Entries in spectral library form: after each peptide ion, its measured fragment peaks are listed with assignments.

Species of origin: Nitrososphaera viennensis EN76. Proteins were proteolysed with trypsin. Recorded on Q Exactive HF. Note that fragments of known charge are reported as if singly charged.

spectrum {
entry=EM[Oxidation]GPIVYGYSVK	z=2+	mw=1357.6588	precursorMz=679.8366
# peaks
102.055(6)(a1+) 120.081(6) 127.086(6)(int(GP-CO)) 129.102(10)(y1-H2O+) 130.086(6)(y1-NH3+) 136.076(6)(Y immonium) 147.113(20)(y1+) 155.082(15)(int(GP))
158.964(31) 167.081(15) 178.050(6) 183.149(26) 185.092(9) 195.076(25) 196.061(36) 213.087(23)(b2-CH4SO+)
240.170(14) 246.181(11)(y2+) 259.074(30)(b2-H2O+) 268.165(8)(int(GPI)) 277.085(17)(b2+) 316.096(24)(b3-H2O+) 324.093(7) 333.213(16)(y3+)
385.154(11) 389.183(7) 413.149(11)(b4-H2O+) 434.239(6) 496.276(10)(y4+) 498.238(65) 526.232(21)(b5-H2O+) 553.298(50)(y5+)
625.301(6)(b6-H2O+) 716.361(100)(y6+) 815.429(78)(y7+) 928.517(15)(y8+) 1025.564(31)(y9+) 1082.587(72)(y10+) 1293.633(14) 1359.703(9)
}
Est. probability: 99%

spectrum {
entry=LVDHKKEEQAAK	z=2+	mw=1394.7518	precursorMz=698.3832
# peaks
110.072(3)(H immonium) 129.102(5)(y1-H2O+) 130.086(2)(y1-NH3+) 147.113(4)(y1+) 158.964(41) 185.165(5)(a2+) 195.570(2) 218.150(4)(y2+)
289.187(4)(y3+) 303.858(4) 380.155(3) 417.246(2)(y4+) 425.882(2) 426.950(3) 437.250(2)(a4+) 453.041(2)
465.246(2)(b4+) 465.826(5) 466.263(2)(y8++) 487.806(9) 568.786(2) 583.305(3)(y10-H2O++) 584.789(2) 593.340(2)(b5+)
616.824(2) 641.842(4)(y11++) 675.330(4)(y6+) 718.099(2) 721.433(2)(b6+) 785.414(2)(y7-H2O+) 803.426(7)(y7+) 931.517(5)(y8+)
1068.579(25)(y9+) 1107.588(3)(b9+) 1178.035(2) 1178.613(6)(b10+) 1183.609(14)(y10+) 1249.652(11)(b11+) 1377.746(18) 1395.759(100)(precursor+)
}
Est. probability: 99%

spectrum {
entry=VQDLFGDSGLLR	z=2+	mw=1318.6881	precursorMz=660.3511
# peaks
101.071(6)(Q immonium) 117.102(23) 118.971(5) 120.081(14)(F immonium) 147.113(4) 158.964(57) 173.128(12) 175.034(4)
175.119(15)(y1+) 201.123(6)(int(DL-CO)) 210.790(4) 211.107(15)(b2-NH3+) 215.139(4) 228.134(38)(b2+) 228.146(6) 229.119(5)(int(DL))
244.092(12)(int(QD)) 326.134(9)(b3-NH3+) 343.161(55)(b3+) 357.176(6)(int(QDL)) 428.248(4)(a4+) 428.888(4) 452.856(5) 456.245(7)(b4+)
458.306(4)(y4+) 545.341(34)(y5+) 565.781(5) 586.818(5) 601.811(10)(y11-H2O++) 639.300(4) 646.477(4) 717.388(62)(y7+)
864.457(95)(y8+) 977.539(32)(y9+) 1091.678(13) 1092.567(100)(y10+) 1120.612(4) 1175.451(5) 1199.185(4) 1203.594(8)(y11-NH3+)
}
Est. probability: 99%